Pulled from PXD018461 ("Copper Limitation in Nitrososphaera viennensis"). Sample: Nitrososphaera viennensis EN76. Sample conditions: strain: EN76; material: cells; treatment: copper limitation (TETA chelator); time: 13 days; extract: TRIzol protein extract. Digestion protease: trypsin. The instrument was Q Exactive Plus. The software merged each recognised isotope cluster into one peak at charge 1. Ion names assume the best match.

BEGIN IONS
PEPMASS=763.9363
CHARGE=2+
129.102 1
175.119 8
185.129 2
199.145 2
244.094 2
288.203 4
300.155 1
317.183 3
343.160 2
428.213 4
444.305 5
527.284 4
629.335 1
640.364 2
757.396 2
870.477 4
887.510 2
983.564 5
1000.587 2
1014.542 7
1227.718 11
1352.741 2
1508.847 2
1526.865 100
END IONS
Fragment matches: y1+ 175.119 | b2+ 185.129 | b3+ 300.155 | DQV internal 343.160 | b4+ 428.213 | y3+ 444.305 | b5+ 527.284 | y5-NH3+ 629.335 | b6+ 640.364 | y6-NH3+ 757.396 | y7-NH3+ 870.477 | y7+ 887.510 | y8-NH3+ 983.564 | y8+ 1000.587 | y10+ 1227.718 | b12+ 1352.741 | parent+ 1526.865
Match: LADQVILQSDLRR (0.99)
Elemental formula: C65H115N21O21
Theoretical neutral mass: 1525.8576 Da
Precursor error: +0.3 ppm
Cleavages seen: 7 of 12
Protein: Putative pre-mRNA processing ribonucleoprotein, snoRNA-binding domain (NVIE_017460, A0A060HHE1)
Position in protein: 237-249
Measured neutral mass: 1525.858 Da